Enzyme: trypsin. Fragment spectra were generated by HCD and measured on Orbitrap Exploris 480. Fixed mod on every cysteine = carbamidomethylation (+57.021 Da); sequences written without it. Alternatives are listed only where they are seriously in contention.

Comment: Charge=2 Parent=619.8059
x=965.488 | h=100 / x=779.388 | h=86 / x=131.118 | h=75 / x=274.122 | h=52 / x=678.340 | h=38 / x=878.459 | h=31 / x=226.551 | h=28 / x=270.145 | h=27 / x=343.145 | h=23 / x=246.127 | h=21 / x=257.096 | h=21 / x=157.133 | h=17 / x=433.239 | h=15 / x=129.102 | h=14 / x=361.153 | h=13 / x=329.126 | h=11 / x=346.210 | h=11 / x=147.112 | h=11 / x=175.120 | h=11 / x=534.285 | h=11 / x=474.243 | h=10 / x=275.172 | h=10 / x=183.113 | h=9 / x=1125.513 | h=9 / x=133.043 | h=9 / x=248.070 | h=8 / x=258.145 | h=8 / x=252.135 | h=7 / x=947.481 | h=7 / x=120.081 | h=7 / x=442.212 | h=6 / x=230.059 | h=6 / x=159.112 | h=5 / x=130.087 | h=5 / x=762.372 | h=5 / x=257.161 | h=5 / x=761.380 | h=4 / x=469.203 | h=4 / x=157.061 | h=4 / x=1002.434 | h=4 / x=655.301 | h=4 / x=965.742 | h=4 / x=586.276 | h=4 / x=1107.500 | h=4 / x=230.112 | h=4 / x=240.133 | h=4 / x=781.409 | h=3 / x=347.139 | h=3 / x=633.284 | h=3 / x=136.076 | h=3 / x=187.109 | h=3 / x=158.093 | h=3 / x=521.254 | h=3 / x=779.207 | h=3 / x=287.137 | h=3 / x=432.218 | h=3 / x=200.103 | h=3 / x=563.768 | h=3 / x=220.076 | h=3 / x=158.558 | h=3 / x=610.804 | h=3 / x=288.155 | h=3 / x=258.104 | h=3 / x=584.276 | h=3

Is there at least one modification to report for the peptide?
No, none.

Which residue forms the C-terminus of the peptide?
K = lysine.

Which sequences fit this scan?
{"LCSVTGSTSAQK": "secure, 99%"}

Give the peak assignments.
y1-H2O 129.102
y1-NH3 130.087
C(cam) immonium 133.043
y1 147.112
internal SV-CO 159.112
internal SV 187.109
internal AQ 200.103
internal CS-CO 220.076
internal CS-H2O 230.059
a2 246.127
internal CS 248.070
y2-H2O 257.161
y2-NH3 258.145
internal SVT-H2O 270.145
b2 274.122
y2 275.172
internal SAQ 287.137
internal SVT 288.155
internal CSV-H2O 329.126
b3-H2O 343.145
y3 346.210
internal CSV 347.139
b3 361.153
y4 433.239
b4-H2O 442.212
y10-H2O²⁺ 474.243
y5 534.285
p-H2O²⁺ 610.804
y7 678.340
y8-H2O 761.380
y8-NH3 762.372
y8 779.388
y9 878.459
y10-H2O 947.481
y10 965.488
y11-H2O 1107.500
y11 1125.513